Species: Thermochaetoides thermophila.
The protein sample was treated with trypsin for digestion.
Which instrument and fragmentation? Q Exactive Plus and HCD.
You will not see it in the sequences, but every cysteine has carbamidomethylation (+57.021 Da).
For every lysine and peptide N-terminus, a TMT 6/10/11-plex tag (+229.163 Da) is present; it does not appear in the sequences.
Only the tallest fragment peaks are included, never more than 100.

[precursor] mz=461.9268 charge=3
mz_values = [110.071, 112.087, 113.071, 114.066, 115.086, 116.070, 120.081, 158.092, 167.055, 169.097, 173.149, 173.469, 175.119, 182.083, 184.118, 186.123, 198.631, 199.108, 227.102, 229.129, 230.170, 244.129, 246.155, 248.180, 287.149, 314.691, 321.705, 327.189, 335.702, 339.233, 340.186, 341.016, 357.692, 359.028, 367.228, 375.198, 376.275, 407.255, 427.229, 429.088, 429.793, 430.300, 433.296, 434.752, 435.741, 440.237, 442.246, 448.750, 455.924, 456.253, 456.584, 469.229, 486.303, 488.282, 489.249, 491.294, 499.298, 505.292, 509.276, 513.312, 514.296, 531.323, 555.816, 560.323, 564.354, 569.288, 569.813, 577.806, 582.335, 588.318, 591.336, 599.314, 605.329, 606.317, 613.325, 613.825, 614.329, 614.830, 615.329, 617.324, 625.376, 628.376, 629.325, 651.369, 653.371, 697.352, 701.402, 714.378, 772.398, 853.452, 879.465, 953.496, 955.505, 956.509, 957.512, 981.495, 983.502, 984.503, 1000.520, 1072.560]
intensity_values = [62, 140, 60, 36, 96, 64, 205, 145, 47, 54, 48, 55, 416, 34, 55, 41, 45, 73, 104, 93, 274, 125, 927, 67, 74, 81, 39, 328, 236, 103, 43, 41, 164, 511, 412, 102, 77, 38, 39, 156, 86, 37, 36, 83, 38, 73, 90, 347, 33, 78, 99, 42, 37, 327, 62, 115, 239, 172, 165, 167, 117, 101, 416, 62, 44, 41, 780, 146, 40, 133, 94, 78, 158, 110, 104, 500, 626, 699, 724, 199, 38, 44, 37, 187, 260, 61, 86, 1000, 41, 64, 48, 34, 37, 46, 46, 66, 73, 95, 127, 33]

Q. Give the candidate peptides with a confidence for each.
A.
  HFRPELEAR (confidence 0.99)

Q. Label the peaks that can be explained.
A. 175.119 -> y1 | 246.155 -> y2 | 375.198 -> y3 | 488.282 -> y4 | 617.324 -> y5 | 714.378 -> y6 | 357.692 -> y6²⁺ | 435.741 -> y7²⁺ | 509.276 -> y8²⁺ | 367.228 -> b1 | 184.118 -> b1²⁺ | 514.296 -> b2 | 335.702 -> b3²⁺ | 448.750 -> b5²⁺ | 505.292 -> b6²⁺ | 569.813 -> b7²⁺ | 605.329 -> b8²⁺ | 158.092 -> y1-NH3 | 229.129 -> y2-NH3 | 599.314 -> y5-H2O | 697.352 -> y6-NH3 | 853.452 -> y7-NH3 | 427.229 -> y7-NH3²⁺ | 1000.520 -> y8-NH3 | 653.371 -> b3-NH3 | 327.189 -> b3-NH3²⁺ | 879.465 -> b5-NH3 | 440.237 -> b5-NH3²⁺ | 339.233 -> a1 | 486.303 -> a2 | 455.924 -> precursor-H2O³⁺ | 456.253 -> precursor-NH3³⁺ | 199.108 -> internal-PE-CO | 227.102 -> internal-PE | 340.186 -> internal-PEL | 469.229 -> internal-PELE | 110.071 -> imm. H | 112.087 -> imm. R-NH3 | 120.081 -> imm. F | 230.170 -> cleaved tag | 456.584 -> precursor-NH3³⁺ 13C

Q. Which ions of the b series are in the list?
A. b1, b2, b3, b5, b6, b7 and b8.

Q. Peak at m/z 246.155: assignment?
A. Peak at m/z 246.155, assigned y2: the last 2 residues (AR), charge 1+.

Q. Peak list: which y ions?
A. y1, y2, y3, y4, y5, y6, y7 and y8.

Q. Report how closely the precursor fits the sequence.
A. The m/z should be 461.9280 in theory, so the error is -2.6 ppm.